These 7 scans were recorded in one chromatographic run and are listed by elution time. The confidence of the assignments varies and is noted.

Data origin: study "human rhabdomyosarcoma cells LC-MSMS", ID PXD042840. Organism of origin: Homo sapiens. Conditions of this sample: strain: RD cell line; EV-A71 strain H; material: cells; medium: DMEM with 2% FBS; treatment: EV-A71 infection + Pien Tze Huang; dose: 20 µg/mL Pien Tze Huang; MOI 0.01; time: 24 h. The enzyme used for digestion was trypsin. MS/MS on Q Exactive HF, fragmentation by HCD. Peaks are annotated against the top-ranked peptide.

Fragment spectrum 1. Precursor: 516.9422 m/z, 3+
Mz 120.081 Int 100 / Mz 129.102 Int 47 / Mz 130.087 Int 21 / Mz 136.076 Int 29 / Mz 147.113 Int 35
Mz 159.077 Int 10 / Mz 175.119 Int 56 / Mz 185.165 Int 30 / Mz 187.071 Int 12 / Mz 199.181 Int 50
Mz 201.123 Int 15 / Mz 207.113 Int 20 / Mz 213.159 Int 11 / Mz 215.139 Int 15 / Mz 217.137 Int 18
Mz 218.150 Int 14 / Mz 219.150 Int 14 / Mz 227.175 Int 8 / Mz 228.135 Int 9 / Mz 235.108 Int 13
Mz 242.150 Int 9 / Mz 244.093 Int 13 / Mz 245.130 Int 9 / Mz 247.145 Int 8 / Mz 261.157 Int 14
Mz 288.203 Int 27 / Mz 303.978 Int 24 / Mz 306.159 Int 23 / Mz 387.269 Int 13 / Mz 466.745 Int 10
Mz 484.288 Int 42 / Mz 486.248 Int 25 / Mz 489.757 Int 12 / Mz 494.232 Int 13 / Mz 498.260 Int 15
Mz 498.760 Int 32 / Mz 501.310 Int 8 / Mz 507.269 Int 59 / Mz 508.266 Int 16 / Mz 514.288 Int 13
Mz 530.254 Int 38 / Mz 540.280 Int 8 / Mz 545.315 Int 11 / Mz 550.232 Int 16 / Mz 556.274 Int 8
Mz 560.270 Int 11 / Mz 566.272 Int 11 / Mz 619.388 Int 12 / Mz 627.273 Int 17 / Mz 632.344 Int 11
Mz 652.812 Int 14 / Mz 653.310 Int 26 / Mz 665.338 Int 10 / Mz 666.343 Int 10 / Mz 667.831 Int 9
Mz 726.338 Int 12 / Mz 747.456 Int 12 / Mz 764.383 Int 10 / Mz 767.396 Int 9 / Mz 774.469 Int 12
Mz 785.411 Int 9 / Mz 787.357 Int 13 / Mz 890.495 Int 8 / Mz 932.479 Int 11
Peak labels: 147.113 is y1 +K; 261.157 is y2 +N; 785.411 is y7; 932.479 is y8 +F; 466.745 is y8 2+; 540.280 is y9 2+ +F; 227.175 is b2 +LL; 129.102 is y1-H2O; 130.087 is y1-NH3; 486.248 is y4-NH3; 767.396 is y7-H2O; 652.812 is y11-H2O 2+; 653.310 is y11-NH3 2+; 199.181 is a2; 120.081 is imm F
Assignment: LLQDFFN[Ammonia-loss]GKELNK (35%); else LLQDFFNGKELN[Ammonia-loss]K (20%)
Positional isomers that this scan does not fully resolve.

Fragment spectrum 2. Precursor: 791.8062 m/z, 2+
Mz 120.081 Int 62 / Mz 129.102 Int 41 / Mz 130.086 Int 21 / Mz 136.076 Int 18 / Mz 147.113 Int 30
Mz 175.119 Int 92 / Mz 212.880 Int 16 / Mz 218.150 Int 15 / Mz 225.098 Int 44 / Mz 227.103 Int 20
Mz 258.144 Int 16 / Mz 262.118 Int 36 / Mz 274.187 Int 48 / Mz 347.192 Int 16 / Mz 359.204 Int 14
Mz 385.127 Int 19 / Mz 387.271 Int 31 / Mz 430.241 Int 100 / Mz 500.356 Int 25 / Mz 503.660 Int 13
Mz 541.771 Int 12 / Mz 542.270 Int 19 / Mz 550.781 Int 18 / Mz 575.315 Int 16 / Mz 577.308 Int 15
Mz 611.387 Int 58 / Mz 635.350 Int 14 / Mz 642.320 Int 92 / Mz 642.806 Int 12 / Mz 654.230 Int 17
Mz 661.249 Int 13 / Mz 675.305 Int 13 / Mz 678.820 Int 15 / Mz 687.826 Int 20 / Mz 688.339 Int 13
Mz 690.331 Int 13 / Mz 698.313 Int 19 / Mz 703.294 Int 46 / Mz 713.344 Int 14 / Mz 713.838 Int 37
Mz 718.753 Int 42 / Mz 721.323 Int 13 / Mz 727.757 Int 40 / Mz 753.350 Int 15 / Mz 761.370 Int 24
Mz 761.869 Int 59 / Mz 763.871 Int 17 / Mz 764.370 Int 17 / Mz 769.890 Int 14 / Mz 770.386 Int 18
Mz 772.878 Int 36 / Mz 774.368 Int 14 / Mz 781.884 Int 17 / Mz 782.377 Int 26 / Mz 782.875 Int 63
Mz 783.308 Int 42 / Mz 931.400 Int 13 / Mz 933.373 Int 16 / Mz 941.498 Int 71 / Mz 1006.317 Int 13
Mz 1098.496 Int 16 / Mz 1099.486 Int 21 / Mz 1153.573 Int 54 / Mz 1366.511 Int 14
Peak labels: 147.113 is y1 +K; 347.192 is y3 +AE; 577.308 is y5 +MV; 661.249 is y11 2+; 262.118 is b2 +FN; 1006.317 is b8; 129.102 is y1-H2O; 130.086 is y1-NH3; 258.144 is y2-H2O; 675.305 is y6-NH3; 120.081 is imm F
Assignment: FNADEFEDMVAEK with a calcium ion in place of two protons (+37.947 Da) (unlocalised) (40%)

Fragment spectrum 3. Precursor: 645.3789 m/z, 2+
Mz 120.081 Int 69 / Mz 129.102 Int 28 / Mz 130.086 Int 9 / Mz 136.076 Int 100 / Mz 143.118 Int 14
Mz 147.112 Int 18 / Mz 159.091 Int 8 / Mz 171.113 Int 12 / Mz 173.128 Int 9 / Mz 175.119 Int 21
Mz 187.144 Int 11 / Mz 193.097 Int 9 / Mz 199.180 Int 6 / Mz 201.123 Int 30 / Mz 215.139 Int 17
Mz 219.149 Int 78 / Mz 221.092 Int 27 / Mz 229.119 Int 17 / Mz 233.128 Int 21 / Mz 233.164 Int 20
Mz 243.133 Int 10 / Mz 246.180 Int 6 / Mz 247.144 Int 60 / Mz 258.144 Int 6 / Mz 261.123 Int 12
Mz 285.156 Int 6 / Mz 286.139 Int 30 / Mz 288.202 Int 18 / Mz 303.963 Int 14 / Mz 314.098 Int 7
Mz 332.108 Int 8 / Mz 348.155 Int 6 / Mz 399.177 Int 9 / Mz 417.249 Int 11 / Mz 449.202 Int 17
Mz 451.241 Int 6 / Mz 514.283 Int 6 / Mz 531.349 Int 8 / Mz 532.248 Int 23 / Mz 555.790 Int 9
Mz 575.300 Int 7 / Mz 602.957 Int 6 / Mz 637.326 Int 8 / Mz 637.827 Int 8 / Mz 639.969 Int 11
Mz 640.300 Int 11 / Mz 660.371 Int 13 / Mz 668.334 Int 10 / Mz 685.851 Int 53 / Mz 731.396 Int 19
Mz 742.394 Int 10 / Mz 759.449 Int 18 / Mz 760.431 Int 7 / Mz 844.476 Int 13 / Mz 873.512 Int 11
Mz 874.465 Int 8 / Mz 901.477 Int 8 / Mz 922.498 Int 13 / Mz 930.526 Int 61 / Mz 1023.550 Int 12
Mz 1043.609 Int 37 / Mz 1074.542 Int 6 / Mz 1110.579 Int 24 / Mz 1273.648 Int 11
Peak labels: 147.112 is y1 +K; 246.180 is y2 +V; 531.349 is y5 +TAL; 930.526 is y9; 1043.609 is y10 +I; 247.144 is b2 +VF; 417.249 is b4 +IG; 129.102 is y1-H2O; 130.086 is y1-NH3; 219.149 is a2; 285.156 is internal-IGN; 120.081 is imm F
Assignment: VFIGNLN[Deamidated]TALVK (70%); else VFIGNLN[Deamidated]TAIVK (25%)
I/L variants: identical fragment masses.

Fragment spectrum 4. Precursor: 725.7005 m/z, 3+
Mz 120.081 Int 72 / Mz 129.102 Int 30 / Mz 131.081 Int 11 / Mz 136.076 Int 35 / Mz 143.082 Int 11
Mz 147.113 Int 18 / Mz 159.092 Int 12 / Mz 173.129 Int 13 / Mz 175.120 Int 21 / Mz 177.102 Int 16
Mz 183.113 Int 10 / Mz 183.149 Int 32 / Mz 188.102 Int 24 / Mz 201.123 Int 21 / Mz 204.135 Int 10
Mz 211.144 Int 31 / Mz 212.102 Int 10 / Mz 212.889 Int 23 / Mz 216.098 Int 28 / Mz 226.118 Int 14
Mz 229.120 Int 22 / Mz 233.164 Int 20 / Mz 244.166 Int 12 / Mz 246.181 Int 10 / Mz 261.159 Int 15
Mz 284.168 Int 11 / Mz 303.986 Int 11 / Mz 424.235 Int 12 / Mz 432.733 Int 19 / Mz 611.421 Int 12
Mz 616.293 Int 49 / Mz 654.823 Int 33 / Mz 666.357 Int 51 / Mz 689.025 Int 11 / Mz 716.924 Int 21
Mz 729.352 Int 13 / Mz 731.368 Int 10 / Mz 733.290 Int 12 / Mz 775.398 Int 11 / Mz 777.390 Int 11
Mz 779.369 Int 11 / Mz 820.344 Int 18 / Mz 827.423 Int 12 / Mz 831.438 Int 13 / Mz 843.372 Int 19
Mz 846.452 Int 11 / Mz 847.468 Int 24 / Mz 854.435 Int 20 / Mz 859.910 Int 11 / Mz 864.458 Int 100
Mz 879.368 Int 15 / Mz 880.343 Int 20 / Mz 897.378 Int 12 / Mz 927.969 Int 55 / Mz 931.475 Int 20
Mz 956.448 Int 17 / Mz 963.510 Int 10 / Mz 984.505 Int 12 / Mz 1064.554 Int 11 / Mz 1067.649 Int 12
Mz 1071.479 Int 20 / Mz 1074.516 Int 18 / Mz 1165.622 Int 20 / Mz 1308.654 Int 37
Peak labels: 147.113 is y1 +K; 204.135 is y2 +G; 666.357 is y6; 864.458 is y8 +PT; 432.733 is y8 2+; 1165.622 is y11 +TTV; 216.098 is b2 +NT; 897.378 is b8; 129.102 is y1-H2O; 846.452 is y8-H2O; 879.368 is b8-H2O; 880.343 is b8-NH3; 188.102 is a2; 120.081 is imm F
Assignment: NTN[Deamidated]GSQFFITTVPTPHLDGK (85%)
Formula: C97H147N25O32; Error: +7.0 ppm; Explained intensity: 32%; Bond coverage: 7 of 19; Protein match: Peptidyl-prolyl cis-trans isomerase D (PPID, Q08752)

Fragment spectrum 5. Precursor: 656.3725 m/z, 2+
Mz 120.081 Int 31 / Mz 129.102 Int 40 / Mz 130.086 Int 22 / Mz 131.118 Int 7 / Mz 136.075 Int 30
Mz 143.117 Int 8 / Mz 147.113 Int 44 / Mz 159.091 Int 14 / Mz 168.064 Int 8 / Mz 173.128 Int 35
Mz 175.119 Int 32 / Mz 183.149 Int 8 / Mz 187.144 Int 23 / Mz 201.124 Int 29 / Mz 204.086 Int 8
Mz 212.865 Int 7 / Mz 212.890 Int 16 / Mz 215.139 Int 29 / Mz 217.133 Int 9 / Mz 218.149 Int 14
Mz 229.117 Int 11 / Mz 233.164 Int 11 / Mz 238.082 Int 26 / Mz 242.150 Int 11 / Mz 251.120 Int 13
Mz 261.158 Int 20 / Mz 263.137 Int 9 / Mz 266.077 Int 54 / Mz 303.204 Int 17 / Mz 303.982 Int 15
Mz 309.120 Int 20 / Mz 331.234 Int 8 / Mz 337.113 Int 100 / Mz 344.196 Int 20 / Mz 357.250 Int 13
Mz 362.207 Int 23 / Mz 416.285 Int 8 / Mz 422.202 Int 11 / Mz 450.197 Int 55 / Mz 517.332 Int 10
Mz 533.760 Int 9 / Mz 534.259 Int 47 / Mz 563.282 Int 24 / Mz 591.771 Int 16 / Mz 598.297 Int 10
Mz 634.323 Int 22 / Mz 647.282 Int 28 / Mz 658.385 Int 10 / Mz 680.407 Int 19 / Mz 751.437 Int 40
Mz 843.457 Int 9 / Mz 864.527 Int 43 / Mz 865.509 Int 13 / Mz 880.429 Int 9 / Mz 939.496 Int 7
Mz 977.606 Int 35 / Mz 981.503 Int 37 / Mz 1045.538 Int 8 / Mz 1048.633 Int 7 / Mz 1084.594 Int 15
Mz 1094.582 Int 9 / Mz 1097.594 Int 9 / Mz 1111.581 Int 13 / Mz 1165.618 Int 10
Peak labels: 147.113 is y1 +K; 218.149 is y2 +A; 331.234 is y3 +I; 843.457 is y7; 1084.594 is y10 +GAL; 981.503 is b10; 1094.582 is b11 +I; 1165.618 is b12 +A; 129.102 is y1-H2O; 130.086 is y1-NH3; 201.124 is y2-NH3; 136.075 is imm Y
Assignment: GAVGALLVYDIAK with a sodium ion in place of a proton (+21.982 Da); the site is not settled (40%)

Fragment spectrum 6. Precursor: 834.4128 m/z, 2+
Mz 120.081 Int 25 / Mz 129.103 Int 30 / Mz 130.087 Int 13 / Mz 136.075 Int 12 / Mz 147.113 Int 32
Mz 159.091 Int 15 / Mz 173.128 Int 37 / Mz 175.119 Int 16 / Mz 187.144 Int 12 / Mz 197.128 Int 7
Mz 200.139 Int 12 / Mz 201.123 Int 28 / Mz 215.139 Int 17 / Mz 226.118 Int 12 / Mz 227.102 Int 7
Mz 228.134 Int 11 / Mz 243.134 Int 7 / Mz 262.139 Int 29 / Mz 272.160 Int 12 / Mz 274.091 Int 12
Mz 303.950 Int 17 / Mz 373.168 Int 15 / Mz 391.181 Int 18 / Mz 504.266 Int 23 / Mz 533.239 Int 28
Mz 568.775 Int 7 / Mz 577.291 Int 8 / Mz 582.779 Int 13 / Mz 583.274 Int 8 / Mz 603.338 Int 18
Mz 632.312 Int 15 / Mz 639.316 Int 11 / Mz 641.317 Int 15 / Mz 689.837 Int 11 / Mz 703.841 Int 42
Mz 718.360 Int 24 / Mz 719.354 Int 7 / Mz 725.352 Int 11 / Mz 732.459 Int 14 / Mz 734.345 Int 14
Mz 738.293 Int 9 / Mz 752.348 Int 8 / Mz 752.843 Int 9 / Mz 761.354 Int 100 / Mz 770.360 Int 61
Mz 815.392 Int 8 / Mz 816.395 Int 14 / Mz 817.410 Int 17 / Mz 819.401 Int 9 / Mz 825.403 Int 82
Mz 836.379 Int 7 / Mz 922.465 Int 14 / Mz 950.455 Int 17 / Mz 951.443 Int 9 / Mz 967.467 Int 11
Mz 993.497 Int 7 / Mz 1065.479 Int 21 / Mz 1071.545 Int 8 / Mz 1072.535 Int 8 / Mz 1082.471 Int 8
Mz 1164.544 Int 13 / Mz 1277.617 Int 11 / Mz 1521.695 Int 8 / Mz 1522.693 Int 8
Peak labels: 147.113 is y1 +K; 262.139 is y2 +D; 391.181 is y3 +E; 504.266 is y4 +L; 603.338 is y5 +V; 718.360 is y6 +D; 641.317 is y11 2+; 734.345 is y13 2+ +AD; 201.123 is b2 +SL; 272.160 is b3 +A; 738.293 is b7; 950.455 is b9 +LV; 1065.479 is b10 +D; 1164.544 is b11 +V; 1277.617 is b12 +L; 1521.695 is b14 +ED; 129.103 is y1-H2O; 130.087 is y1-NH3; 373.168 is y3-H2O; 632.312 is y11-H2O 2+; 689.837 is y12-H2O 2+; 725.352 is y13-H2O 2+; 173.128 is a2; 922.465 is a9; 825.403 is prec-H2O 2+; 215.139 is internal-LE-CO; 243.134 is internal-LE; 1522.693 is b14 13C
Assignment: SLADELALVDVLEDK, carrying a potassium ion in place of a proton (+37.956 Da) at an undetermined site (90%)
Protein match: L-lactate dehydrogenase B chain (LDHB, P07195)

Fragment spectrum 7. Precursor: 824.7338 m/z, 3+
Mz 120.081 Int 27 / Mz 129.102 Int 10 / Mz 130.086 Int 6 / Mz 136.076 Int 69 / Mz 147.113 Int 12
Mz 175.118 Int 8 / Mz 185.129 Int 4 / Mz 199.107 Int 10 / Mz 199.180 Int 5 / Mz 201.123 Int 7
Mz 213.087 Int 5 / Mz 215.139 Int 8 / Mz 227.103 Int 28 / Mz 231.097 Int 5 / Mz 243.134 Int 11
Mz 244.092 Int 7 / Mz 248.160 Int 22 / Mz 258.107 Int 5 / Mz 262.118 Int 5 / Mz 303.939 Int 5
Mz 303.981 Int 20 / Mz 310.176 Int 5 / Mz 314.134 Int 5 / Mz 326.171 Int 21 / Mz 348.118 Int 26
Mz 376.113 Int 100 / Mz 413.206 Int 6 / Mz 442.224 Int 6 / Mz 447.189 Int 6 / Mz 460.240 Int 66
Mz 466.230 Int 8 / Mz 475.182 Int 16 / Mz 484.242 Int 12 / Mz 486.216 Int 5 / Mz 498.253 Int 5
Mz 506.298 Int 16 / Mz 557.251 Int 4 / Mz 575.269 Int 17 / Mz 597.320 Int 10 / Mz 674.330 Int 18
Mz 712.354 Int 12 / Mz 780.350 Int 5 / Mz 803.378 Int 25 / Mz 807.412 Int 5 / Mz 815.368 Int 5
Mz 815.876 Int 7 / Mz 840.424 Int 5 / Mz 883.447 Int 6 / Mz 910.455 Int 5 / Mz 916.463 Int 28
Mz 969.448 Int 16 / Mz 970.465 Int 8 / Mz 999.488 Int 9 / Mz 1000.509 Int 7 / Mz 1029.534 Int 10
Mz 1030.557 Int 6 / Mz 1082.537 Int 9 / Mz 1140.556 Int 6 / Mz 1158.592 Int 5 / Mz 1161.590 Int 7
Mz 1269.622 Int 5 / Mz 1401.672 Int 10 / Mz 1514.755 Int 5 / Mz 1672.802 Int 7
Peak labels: 147.113 is y1 +K; 248.160 is y2 +T; 460.240 is y4 +PD; 575.269 is y5 +D; 674.330 is y6 +V; 803.378 is y7 +E; 916.463 is y8 +I; 1029.534 is y9 +I; 1158.592 is y10 +E; 1401.672 is y12 +DQ; 1514.755 is y13 +L; 999.488 is y18 2+; 376.113 is b3 +DN[Ammonia-loss]Y; 475.182 is b4 +V; 129.102 is y1-H2O; 130.086 is y1-NH3; 442.224 is y4-H2O; 557.251 is y5-H2O; 1269.622 is y11-NH3; 348.118 is a3; 447.189 is a4; 185.129 is internal-AL; 199.107 is internal-PE-CO; 213.087 is internal-DP; 215.139 is internal-EI-CO; 227.103 is internal-PE; 243.134 is internal-EI; 244.092 is internal-DQ; 258.107 is internal-QE; 314.134 is internal-PDT; 326.171 is internal-VPE; 484.242 is internal-PEVSA; 486.216 is internal-LDQE; 597.320 is internal-PEVSAL; 136.076 is imm Y
Assignment: DN[Ammonia-loss]YVPEVSALDQEIIEVDPDTK (70%)